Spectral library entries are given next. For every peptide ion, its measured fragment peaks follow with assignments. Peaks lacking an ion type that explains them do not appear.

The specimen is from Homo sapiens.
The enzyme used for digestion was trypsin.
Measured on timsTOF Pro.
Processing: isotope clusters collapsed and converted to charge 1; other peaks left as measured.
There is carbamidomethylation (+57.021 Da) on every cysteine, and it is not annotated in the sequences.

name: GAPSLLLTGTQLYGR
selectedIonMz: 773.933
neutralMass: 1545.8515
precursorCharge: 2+
x: [408.224, 426.236, 524.346, 539.326, 709.900, 737.392, 776.408, 794.417, 877.458, 878.427, 895.463, 911.536, 990.545, 1008.552, 1121.646, 1234.726, 1321.763]
int: [13, 8, 8, 8, 5, 5, 5, 73, 4, 9, 100, 4, 8, 72, 49, 8, 10]
label: ["b5-H2O", "b5", "PSLLL internal", "b6", "y13++", "y6", "y7-H2O", "y7", "y8-H2O", "y8-NH3", "y8", "b10", "y9-H2O", "y9", "y10", "y11", "y12"]
Est. probability: 99%

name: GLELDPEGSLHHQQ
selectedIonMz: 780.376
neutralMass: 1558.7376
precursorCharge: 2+
x: [300.153, 340.149, 342.127, 358.160, 412.193, 413.239, 471.243, 484.244, 500.270, 510.255, 528.267, 549.253, 621.295, 625.314, 662.340, 695.325, 749.365, 789.364, 806.389, 917.415, 935.442, 1014.484, 1015.461, 1032.486, 1147.514, 1260.598, 1371.625, 1413.666, 1559.750]
int: [13, 3, 1, 4, 9, 4, 2, 3, 3, 2, 10, 8, 7, 2, 5, 3, 3, 2, 18, 1, 2, 1, 7, 100, 25, 11, 4, 3, 30]
label: ["b3", "ELD-H2O internal", "DPE internal", "ELD internal", "y3", "b4", "LELD internal", "PEGSL internal", "a5", "b5-H2O", "b5", "y4", "PEGSLH internal", "b6", "y5", "y12++", "y6", "y7-NH3", "y7", "y8-H2O", "y8", "y9-H2O", "y9-NH3", "y9", "y10", "y11", "y12-H2O", "b13", "precursor"]
Est. probability: 99%